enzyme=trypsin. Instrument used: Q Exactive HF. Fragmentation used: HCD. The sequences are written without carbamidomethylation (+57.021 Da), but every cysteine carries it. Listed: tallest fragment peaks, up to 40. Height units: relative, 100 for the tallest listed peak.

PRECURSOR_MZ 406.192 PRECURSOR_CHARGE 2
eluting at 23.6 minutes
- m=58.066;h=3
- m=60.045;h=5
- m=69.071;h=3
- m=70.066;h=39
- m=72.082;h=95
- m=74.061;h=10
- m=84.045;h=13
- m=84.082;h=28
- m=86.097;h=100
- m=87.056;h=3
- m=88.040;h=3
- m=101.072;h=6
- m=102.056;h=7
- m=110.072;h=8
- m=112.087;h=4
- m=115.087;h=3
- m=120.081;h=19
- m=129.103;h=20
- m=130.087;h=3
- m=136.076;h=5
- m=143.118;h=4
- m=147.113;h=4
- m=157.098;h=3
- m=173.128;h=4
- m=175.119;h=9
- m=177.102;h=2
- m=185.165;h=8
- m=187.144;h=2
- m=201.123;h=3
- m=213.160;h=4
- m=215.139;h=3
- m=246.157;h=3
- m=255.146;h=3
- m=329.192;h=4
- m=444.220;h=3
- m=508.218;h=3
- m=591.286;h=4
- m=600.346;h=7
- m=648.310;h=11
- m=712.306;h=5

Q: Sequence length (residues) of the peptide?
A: Peptide length = 7 residues.

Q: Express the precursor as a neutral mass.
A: 810.369 Da, obtained as 2 × (m/z − 1.00728).

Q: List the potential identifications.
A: VGFDM[Oxidation]AR, probability 99%

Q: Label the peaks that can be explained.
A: 72.08 V immonium; 88.04 D immonium; 112.09 R-NH3 immonium; 120.08 F immonium; 129.10 a2; 157.10 b2; 175.12 y1; 246.16 y2; 329.19 y3-CH4SO; 444.22 y4-CH4SO; 508.22 y4; 591.29 y5-CH4SO; 648.31 y6-CH4SO; 712.31 y6

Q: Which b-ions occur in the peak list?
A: b2.